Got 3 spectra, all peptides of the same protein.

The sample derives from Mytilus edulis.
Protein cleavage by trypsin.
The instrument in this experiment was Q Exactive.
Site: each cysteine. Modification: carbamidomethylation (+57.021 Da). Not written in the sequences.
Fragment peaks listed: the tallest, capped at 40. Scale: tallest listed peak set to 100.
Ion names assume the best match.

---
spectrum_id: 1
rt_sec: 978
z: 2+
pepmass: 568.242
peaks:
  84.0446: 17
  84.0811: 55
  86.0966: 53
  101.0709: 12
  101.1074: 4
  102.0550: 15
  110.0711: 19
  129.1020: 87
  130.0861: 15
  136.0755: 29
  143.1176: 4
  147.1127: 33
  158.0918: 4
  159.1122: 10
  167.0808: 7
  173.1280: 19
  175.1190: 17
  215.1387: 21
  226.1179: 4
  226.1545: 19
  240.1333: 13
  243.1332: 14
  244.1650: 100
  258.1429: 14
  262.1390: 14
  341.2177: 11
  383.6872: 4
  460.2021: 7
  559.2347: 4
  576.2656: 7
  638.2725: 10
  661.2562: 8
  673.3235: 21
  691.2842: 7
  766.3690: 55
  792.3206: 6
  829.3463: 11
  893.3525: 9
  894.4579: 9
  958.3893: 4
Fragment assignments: 84.0446 = imm. E-H2O, 84.0811 = imm. K-NH3, 86.0966 = imm. L/I, 101.1074 = imm. K, 102.0550 = imm. E, 110.0711 = imm. H, 129.1020 = y(1)-H2O, 130.0861 = y(1)-NH3, 147.1127 = y(1), 215.1387 = a(2), 243.1332 = b(2), 262.1390 = y(2), 460.2021 = y(4)-CH4SO, 559.2347 = precursor-H2O^2+, 661.2562 = y(5), 829.3463 = y(7)-CH4SO, 893.3525 = y(7), 958.3893 = y(8)-CH4SO
First choice: IETMHM[Oxidation]DDK (prob. 95%)

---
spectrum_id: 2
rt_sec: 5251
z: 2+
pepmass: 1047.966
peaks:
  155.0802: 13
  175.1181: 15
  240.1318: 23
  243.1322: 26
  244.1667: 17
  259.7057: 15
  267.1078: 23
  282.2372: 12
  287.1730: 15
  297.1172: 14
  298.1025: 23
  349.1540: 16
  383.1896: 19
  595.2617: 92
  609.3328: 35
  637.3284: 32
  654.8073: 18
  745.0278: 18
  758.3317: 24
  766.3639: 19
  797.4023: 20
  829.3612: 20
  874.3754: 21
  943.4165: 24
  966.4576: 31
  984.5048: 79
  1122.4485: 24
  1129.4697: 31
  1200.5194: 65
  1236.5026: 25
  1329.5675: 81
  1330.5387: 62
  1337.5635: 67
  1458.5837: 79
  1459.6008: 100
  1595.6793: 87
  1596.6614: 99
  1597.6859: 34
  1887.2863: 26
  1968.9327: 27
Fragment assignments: 175.1181 = y(1), 240.1318 = b(3)-H2O, 243.1322 = internal LE, 267.1078 = internal HE, 595.2617 = y(4), 609.3328 = a(6), 637.3284 = b(6), 758.3317 = y(5), 766.3639 = b(7), 829.3612 = y(6), 943.4165 = y(7), 966.4576 = b(9), 1129.4697 = y(8), 1200.5194 = y(9), 1329.5675 = y(10), 1458.5837 = y(11), 1595.6793 = y(12)
First choice: GSLEIHEEAWNAYPYCR (prob. 99%)

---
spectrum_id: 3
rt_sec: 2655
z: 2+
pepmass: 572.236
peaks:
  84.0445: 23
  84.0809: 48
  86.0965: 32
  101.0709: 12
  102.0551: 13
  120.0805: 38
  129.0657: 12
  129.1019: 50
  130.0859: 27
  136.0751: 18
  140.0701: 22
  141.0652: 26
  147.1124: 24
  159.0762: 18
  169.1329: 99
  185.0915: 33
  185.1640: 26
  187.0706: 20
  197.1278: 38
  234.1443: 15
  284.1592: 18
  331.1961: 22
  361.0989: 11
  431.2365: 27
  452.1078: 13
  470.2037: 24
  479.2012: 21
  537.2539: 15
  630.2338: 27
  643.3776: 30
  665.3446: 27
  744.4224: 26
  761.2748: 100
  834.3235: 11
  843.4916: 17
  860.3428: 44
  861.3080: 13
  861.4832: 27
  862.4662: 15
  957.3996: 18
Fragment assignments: 84.0809 = imm. K-NH3, 129.1019 = y(1)-H2O, 130.0859 = y(1)-NH3, 136.0751 = imm. Y, 147.1124 = y(1), 159.0762 = a(2), 187.0706 = b(2), 452.1078 = internal MCC, 470.2037 = y(3), 479.2012 = y(7)^2+, 630.2338 = y(4), 761.2748 = y(5), 860.3428 = y(6), 957.3996 = y(7)
First choice: ADPVMCCYK (prob. 99%)

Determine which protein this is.
Phosphatidylinositol transfer protein N-terminal domain-containing protein (MEDL_17288, A0A8S3R4W8).

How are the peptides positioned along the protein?
GSLEIHEEAWNAYPYCR (97-113), IETMHMDDK (130-138), ADPVMCCYK (199-207).

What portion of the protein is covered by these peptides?
Residues covered: 35; residues in the protein: 286; coverage: 12%.